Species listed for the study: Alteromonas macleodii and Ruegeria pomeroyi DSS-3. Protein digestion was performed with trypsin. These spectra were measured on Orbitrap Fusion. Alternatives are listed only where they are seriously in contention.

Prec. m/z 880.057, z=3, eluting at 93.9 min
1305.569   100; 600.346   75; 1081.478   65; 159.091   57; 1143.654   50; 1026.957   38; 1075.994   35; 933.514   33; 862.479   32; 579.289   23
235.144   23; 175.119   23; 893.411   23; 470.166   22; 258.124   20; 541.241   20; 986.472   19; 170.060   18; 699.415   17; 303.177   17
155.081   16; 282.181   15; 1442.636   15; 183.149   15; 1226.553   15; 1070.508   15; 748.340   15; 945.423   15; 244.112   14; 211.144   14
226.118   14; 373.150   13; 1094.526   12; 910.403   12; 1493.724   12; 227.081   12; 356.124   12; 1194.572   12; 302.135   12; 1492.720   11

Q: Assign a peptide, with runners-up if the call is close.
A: WGENVYATQFHPEADAQDFEQR
Match probability: 99%

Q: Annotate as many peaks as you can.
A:
  175.119 y1
  303.177 y2
  579.289 y4
  893.411 y7
  1305.569 y11
  1442.636 y12
  945.423 y16 2+
  1026.957 y17 2+
  1226.553 y21 2+
  373.150 b3
  470.166 b4-NH3
  159.091 Imm-W
Likely interfering peptide: AWEKPHQENLTGTPLAYVPAGSLR/3 at m/z 879.12, with b2 258.124, y6 600.346, y7 699.415, y8 862.479, y9 933.514, y11 1143.654, b13 1492.720